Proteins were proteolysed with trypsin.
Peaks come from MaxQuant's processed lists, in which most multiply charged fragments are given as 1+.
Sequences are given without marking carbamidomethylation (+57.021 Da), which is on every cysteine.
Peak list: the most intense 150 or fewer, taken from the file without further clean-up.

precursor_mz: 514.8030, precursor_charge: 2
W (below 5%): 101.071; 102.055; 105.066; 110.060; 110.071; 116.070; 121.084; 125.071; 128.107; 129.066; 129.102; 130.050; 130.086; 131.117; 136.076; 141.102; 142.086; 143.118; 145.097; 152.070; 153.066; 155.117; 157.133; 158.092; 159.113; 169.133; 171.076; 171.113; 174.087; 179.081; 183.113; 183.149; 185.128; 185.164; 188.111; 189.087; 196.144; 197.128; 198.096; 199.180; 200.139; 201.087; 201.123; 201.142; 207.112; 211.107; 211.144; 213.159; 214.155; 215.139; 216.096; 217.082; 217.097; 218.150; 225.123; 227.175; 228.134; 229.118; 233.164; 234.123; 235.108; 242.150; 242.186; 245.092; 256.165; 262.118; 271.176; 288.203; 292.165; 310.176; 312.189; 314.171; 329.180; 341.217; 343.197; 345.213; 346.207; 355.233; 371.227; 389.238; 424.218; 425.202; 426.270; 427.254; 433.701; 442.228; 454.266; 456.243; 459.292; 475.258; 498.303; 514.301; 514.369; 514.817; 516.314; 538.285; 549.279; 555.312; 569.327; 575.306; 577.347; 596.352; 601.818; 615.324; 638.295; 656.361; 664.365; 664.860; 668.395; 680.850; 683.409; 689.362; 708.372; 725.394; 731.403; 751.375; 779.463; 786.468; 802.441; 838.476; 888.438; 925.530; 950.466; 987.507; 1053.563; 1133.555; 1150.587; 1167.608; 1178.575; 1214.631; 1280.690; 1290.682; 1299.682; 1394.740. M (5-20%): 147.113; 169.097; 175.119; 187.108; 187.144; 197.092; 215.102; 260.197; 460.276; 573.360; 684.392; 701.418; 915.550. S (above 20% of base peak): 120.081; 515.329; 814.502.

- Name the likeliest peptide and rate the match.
  1. (ac)-ATLQLAEIK (confidence 90%)

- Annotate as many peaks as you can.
  101.071 → imm. Q
102.055 → imm. E
129.102 → y1-H2O
130.086 → y1-NH3
147.113 → y1
157.133 → internal LA-CO
185.128 → internal LA
187.108 → a2
187.144 → internal TL-CO
188.111 → a2 iso1
197.092 → b2-H2O
197.128 → internal TL-H2O
198.096 → b2-H2O iso1
201.087 → internal AE
214.155 → internal LQ-CO
215.102 → b2
215.139 → internal TL
242.150 → internal LQ
242.186 → y2-H2O
260.197 → y2
310.176 → b3-H2O
314.171 → internal LAE
343.197 → internal TLQ
355.233 → internal LQL
371.227 → y3-H2O
389.238 → y3
426.270 → internal LQLA
427.254 → internal LAEI
442.228 → internal QLAE
456.243 → b4
460.276 → y4
569.327 → b5
573.360 → y5
683.409 → y6-H2O
684.392 → y6-NH3
701.418 → y6
814.502 → y7
915.550 → y8

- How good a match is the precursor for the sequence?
  Against the calculated m/z of 514.8030, the error is +0.1 ppm.

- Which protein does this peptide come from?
  Chlorophyll a-b binding protein, chloroplastic (LOC104249763, A0A1U7Z0W2, Nicotiana sylvestris), residues 229 to 237; the same sequence is also encoded elsewhere (other genes: 2).

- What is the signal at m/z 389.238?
  m/z 389.238, ion y3, the last 3 residues (EIK), charge 1+.